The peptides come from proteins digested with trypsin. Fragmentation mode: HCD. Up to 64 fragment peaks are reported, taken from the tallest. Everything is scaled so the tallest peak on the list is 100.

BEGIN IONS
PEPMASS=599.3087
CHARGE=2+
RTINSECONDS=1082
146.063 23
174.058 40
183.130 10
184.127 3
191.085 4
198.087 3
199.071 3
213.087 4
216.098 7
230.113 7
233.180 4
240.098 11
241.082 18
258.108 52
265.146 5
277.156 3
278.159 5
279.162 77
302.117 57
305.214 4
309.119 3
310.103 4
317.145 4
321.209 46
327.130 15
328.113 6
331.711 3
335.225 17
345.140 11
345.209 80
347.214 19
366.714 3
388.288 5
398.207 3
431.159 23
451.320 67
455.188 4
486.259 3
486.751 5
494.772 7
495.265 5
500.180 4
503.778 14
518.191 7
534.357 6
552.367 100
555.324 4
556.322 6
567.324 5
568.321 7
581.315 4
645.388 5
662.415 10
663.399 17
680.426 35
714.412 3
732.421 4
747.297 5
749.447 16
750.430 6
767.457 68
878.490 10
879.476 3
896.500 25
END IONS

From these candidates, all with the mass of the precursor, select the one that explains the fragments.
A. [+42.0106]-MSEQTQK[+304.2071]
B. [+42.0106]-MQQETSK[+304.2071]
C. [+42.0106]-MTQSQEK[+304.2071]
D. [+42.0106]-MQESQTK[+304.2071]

(D)
In terms of matched b and y ions, the counts are 5 for A, 5 for B, 3 for C and 10 for D.

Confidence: very high
Annotated peaks: 146.063 is a1 | 174.058 is b1 | 198.087 is SQ-H2O internal | 216.098 is SQ internal | 230.113 is QT internal | 240.098 is QE-H2O internal | 258.108 is QE internal | 302.117 is b2 | 305.214 is cleaved tag | 317.145 is SQT internal | 327.130 is QES-H2O internal | 345.140 is QES internal | 431.159 is b3 | 451.320 is y1 | 500.180 is b4-H2O | 503.778 is y6-H2O++ | 518.191 is b4 | 534.357 is y2-H2O | 552.367 is y2 | 662.415 is y3-H2O | 663.399 is y3-NH3 | 680.426 is y3 | 747.297 is b6 | 749.447 is y4-H2O | 750.430 is y4-NH3 | 767.457 is y4 | 878.490 is y5-H2O | 879.476 is y5-NH3 | 896.500 is y5